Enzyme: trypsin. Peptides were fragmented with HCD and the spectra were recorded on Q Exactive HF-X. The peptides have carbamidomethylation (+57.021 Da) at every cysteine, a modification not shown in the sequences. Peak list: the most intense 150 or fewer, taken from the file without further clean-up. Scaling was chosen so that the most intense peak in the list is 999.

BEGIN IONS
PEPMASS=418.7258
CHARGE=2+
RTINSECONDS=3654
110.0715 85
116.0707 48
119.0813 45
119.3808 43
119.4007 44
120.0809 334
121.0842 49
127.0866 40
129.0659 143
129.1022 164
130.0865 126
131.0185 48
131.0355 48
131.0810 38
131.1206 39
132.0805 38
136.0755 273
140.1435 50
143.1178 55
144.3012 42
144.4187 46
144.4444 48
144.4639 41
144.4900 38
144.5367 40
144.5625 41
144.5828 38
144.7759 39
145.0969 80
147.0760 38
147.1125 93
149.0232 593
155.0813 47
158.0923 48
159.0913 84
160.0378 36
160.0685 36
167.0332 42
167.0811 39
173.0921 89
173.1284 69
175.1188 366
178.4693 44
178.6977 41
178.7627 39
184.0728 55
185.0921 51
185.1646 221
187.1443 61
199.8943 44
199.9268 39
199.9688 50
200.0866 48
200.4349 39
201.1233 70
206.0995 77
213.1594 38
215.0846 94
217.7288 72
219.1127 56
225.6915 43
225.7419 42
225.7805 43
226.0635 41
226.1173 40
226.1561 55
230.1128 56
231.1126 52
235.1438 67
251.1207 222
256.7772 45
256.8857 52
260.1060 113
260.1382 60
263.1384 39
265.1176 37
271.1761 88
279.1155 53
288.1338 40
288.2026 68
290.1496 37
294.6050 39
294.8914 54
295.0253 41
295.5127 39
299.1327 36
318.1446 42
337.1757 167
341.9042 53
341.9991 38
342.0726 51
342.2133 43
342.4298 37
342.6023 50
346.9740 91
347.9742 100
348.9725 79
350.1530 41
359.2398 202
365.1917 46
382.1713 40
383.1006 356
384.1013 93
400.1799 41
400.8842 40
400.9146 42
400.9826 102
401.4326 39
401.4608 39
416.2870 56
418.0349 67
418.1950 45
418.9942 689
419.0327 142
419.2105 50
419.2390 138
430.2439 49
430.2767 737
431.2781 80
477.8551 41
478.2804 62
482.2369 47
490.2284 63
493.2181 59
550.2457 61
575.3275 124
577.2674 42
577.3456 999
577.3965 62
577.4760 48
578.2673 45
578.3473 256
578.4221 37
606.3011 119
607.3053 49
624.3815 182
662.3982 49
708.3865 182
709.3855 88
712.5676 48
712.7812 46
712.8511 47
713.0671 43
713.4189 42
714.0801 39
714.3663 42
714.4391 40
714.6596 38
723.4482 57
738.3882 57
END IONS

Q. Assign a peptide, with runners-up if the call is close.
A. GAMFAALR (0.99)

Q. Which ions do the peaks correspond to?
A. 120.0809 is immonium F, 121.0842 is immonium F+i, 129.0659 is b2, 158.0923 is y1-NH3, 175.1188 is y1, 260.1060 is b3, 271.1761 is y2-NH3, 288.2026 is y2, 290.1496 is internal-FAA, 342.2133 is y3-NH3, 350.1530 is internal-AMF, 359.2398 is y3, 430.2767 is y4, 431.2781 is y4+i, 577.3456 is y5, 708.3865 is y6, 709.3855 is y6+i